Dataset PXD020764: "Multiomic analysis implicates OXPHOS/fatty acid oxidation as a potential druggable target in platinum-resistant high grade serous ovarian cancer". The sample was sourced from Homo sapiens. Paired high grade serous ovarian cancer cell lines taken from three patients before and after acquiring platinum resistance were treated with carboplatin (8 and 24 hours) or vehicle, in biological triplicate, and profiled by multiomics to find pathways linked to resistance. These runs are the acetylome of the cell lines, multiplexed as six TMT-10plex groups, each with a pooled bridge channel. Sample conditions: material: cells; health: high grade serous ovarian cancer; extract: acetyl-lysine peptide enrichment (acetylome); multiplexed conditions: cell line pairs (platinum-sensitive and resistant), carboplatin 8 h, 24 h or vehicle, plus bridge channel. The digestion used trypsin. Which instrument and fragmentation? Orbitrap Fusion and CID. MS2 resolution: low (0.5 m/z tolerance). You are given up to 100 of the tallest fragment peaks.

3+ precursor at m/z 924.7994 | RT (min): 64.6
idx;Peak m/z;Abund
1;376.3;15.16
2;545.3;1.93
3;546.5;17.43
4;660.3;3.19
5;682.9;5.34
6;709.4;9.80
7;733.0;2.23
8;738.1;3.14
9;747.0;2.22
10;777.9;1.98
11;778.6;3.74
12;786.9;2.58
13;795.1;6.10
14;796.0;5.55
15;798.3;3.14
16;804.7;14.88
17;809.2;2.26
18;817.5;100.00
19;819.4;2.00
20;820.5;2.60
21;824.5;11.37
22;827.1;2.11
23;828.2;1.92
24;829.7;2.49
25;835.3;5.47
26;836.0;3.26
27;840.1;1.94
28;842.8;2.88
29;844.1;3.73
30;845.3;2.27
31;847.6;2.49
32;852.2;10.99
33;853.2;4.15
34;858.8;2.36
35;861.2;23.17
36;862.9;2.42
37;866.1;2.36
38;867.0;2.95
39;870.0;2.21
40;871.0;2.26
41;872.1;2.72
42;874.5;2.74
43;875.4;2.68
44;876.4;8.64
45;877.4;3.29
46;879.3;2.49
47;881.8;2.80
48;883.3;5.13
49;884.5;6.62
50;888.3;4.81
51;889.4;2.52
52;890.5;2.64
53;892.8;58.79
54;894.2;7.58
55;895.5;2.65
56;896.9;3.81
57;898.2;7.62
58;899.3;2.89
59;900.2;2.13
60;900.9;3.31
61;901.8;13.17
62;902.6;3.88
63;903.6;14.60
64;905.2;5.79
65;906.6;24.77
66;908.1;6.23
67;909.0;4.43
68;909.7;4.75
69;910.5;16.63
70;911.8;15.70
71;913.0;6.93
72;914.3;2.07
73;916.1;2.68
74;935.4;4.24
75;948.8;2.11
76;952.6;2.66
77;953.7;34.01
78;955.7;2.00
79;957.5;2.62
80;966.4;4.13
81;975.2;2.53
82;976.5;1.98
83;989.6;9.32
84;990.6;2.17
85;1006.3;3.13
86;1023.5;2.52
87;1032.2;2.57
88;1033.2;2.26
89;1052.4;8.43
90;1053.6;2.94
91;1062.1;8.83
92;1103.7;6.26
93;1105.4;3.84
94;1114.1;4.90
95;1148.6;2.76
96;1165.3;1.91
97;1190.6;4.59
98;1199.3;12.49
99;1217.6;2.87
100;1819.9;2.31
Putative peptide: (tmt)-TSQNSELNNM(ox)QDLVEDYK(ac)K(tmt) - very high
Modified residues: a TMT 6/10/11-plex tag on the N-terminus, oxidation on M10, acetylation on K18 and a TMT 6/10/11-plex tag on K19
Precursor error: +2.7 ppm
Backbone bonds with an ion: 14 of 18
Protein match: Keratin, type II cytoskeletal 2 epidermal (KRT2, P35908)
Residues: 248-266
Measured neutral mass: 2771.376 Da
Stretches of unproven order: T1-N4, S5-E6
Peaks accounted for:
y1	376.3
y2	546.5
b4	660.3
b10^2	682.9
y3	709.4
b11^2	747.0
y10^2	778.6
b12^2	804.7
y4	824.5
b13-18^2	852.2
b13^2	861.2
b6	876.4
b6 M+1	877.4
y12^2	892.8
b14^2	910.5
y5	953.7
b15^2	975.2
b7	989.6
b7 M+1	990.6
y6	1052.4
y6 M+1	1053.6
b8	1103.7
b18^2	1199.3
b9	1217.6
b14	1819.9